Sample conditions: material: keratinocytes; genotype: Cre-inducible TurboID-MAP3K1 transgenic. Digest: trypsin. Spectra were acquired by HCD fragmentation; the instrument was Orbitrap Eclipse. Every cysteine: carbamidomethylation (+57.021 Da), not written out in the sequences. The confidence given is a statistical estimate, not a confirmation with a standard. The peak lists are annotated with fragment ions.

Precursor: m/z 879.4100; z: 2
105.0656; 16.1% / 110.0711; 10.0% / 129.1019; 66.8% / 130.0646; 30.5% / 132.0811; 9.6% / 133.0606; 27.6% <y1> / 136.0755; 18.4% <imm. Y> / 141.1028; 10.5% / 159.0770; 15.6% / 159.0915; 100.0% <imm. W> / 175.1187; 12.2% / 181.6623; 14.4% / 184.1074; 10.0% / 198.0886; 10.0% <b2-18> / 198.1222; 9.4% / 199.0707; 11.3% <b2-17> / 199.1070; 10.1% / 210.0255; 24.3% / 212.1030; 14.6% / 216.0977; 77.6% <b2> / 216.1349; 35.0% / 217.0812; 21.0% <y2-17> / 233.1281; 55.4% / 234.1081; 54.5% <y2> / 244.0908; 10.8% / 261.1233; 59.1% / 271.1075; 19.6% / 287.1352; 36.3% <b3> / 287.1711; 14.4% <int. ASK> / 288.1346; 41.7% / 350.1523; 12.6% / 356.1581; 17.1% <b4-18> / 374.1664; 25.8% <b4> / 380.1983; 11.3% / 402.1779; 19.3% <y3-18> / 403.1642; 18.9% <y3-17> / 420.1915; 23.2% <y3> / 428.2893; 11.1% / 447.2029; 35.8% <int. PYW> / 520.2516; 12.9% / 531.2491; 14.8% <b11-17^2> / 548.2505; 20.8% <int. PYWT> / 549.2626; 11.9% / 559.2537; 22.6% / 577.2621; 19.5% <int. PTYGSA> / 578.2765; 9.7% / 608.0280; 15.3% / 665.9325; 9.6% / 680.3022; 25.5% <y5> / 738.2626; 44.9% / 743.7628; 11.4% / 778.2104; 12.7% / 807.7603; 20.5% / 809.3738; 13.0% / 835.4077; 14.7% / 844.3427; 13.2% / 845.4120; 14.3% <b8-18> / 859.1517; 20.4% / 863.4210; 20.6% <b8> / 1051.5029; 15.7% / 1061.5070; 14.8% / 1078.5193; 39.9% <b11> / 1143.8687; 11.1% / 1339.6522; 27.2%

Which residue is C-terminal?
Asparagine [N].

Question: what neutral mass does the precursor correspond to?
The value is 1756.805 Da, the product of (m/z − 1.00728) and 2.

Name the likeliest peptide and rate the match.
SQASKPTYGSAPYWTN
Estimated probability: 0.99

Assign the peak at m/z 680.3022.
m/z 680.3022: y5, the last 5 residues (PYWTN), charge 1+.

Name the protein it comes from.
Ubiquitin-associated protein 2 (Ubap2, Q91VX2), residues 1117 to 1132.

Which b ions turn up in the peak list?
b2, b3, b4, b8 and b11.

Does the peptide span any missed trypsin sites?
None present.